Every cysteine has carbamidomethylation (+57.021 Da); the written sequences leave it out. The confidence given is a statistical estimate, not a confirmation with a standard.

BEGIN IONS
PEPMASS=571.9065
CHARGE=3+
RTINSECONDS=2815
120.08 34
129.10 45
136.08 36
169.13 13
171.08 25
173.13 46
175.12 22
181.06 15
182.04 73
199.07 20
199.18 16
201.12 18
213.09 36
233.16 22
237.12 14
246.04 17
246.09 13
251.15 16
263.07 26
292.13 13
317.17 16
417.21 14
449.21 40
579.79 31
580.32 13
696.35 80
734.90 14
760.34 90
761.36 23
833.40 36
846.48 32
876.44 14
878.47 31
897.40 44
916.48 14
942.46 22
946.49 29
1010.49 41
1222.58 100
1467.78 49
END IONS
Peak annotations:
| m/z | ion |
|---|---|
| 175.12 | y1+ |
| 760.34 | y6+ |
| 897.40 | y7+ |
| 449.21 | y7++ |
| 1010.49 | y8+ |
| 263.07 | b2+ |
| 696.35 | y6-CH4SO+ |
| 833.40 | y7-CH4SO+ |
| 417.21 | y7-CH4SO++ |
| 946.49 | y8-CH4SO+ |
| 199.07 | b2-CH4SO+ |
| 120.08 | imm F |
| 136.08 | imm Y |
Proposed sequence: DM(+15.99)NDPDIHGYFM(+15.99)AR
Confidence in the match: strong, 90%
Modified residues: oxidation on M2 and oxidation on M12
Formula: C72H104N20O25S2
Monoisotopic mass: 1712.6923 Da
Backbone bonds with an ion: 5 of 13
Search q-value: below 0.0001
Precursor neutral mass: 1712.698 Da
Residues the ladder does not order: D1-M2, N3-D6, G9-A13

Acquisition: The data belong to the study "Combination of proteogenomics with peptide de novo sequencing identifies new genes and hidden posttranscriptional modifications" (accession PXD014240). Sample organism: Sordaria macrospora. Conditions of this sample: strain: R19027 (wild type); genotype: wild type; genome: PRJNA391581; material: mycelium; time: 7 days; medium: BMM liquid medium; method: trypsin digestion, pH 8. The proteins were cleaved with trypsin.